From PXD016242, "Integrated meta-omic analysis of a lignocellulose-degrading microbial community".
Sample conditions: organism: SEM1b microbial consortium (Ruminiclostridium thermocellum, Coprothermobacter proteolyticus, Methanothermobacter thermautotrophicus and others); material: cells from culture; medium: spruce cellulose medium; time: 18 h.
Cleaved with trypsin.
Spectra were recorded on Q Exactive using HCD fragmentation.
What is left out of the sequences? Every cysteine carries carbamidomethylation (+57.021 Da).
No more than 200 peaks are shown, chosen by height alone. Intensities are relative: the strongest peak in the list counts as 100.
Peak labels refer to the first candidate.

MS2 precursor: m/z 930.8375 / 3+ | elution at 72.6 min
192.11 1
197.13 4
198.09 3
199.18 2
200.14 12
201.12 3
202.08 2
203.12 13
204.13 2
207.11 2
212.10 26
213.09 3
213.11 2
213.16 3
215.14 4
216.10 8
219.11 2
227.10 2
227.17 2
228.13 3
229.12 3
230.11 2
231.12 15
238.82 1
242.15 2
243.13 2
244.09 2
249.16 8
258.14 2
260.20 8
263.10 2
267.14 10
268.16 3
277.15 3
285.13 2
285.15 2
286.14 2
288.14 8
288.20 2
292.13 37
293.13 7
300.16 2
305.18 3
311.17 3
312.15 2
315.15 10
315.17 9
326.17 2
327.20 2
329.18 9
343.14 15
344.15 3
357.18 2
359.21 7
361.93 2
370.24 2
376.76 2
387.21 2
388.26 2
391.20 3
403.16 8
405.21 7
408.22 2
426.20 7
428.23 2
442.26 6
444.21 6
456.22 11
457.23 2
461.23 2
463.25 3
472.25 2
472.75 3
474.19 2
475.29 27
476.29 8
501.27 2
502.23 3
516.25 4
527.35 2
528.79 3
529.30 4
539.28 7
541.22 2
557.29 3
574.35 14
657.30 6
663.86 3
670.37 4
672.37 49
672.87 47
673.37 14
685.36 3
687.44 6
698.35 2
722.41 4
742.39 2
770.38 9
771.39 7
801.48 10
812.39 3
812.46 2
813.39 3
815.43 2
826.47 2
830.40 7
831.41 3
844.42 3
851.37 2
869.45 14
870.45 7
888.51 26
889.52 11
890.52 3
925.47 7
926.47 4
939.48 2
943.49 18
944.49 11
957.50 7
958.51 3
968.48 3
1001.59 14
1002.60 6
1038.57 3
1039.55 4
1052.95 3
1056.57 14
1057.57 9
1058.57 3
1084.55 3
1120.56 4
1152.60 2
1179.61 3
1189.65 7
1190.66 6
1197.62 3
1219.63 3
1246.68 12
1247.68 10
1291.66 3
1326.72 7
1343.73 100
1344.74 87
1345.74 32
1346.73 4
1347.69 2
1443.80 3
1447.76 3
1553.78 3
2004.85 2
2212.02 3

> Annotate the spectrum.
- 1343.73: y13
- 1344.74: y13 isotope
- 672.37: y13(2+)
- 672.87: y13(2+) isotope
- 292.13: internal YQ
- 1345.74: y13 2nd isotope
- 475.29: y4
- 888.51: y8
- 212.10: internal PGG
- 943.49: b18-NH3(2+)
- 231.12: b2
- 343.14: internal PGGM
- 1001.59: y9
- 673.37: y13(2+) 2nd isotope
- 574.35: y5
- 203.12: a2
- 1246.68: y12
- 200.14: internal QV-CO
- 889.52: y8 isotope
- 456.22: internal PGGML
- 1247.68: y12 isotope
- 801.48: y7
- 315.17: internal VNT
- 329.18: internal NTL
- 216.10: internal NT
- 288.14: b3
- 260.20: y2
- 403.16: internal MGVD
- 476.29: y4 isotope
- 293.13: internal YQ isotope
- 1189.65: y11
- 1326.72: y13-NH3
- 359.21: a4
- 1190.66: y11 isotope
- 687.44: y6
- 1002.60: y9 isotope
- 197.13: internal VP
- 1039.55: b10-H2O
- 529.30: b10(2+)
- 215.14: internal TL
- 1346.73: y13 3rd isotope
- 1447.76: b13
- 502.23: b5
- 201.12: internal LS
- 890.52: y8 2nd isotope
- 663.86: y13-NH3(2+)
- 198.09: internal NT-H2O
- 228.13: internal QV
- 213.16: internal LV
- 311.17: internal VPGG
- 344.15: internal PGGM isotope
- 391.20: internal YQV
- 1038.57: y19(2+)
- 388.26: y3
- 327.20: internal NLV
- 387.21: b4
- 242.15: internal QL
- 370.24: y3-H2O
- 202.08: internal SN
- 213.11: internal PGG isotope

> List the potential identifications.
VMGVDVNTLKYQVPGGMLSNLVSQLK
Confidence in the match: 99%

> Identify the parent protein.
Conserved carboxylase region (Cthe_0701, A3DDA7, Acetivibrio thermocellus), residues 287 to 312.

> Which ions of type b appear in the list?
b2, b3, b4, b5, b10 and b13.

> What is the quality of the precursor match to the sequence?
Calculated m/z: 930.8346; error: +3.1 ppm.

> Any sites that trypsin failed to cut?
missed=1; after K10.